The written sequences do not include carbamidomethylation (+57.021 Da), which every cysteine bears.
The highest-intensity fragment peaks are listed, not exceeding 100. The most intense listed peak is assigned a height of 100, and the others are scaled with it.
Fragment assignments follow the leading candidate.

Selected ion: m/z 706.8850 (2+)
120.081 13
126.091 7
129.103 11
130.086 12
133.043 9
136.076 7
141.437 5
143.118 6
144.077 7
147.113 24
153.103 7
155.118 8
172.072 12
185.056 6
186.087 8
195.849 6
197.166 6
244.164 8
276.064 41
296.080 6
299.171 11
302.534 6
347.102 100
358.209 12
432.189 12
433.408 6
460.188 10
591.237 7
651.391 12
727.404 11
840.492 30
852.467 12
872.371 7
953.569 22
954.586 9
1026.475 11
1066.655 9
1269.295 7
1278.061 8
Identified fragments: y_1 = 147.113, y_2 = 244.164, y_3 = 358.209, y_7 = 727.404, y_8 = 840.492, y_9 = 953.569, y_10 = 1066.655, b_2 = 276.064, b_3 = 347.102, b_4 = 460.188, y_1-H2O = 129.103, y_1-NH3 = 130.086, a_1 = 133.043, a_4 = 432.189, int. NA = 186.087, int. INA = 299.171
Match: CDALIINALANPK (confidence 99%)
PTMs: only the fixed ones
Elemental formula: C61H105N17O19S
Calculated mass: 1411.7493 Da
Explained intensity: 65%
Stretches of unproven order: C1-D2, N7-A10

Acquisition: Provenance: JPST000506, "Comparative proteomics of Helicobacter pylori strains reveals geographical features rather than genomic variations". Sample details: organism: Helicobacter pylori. The digesting enzyme was trypsin.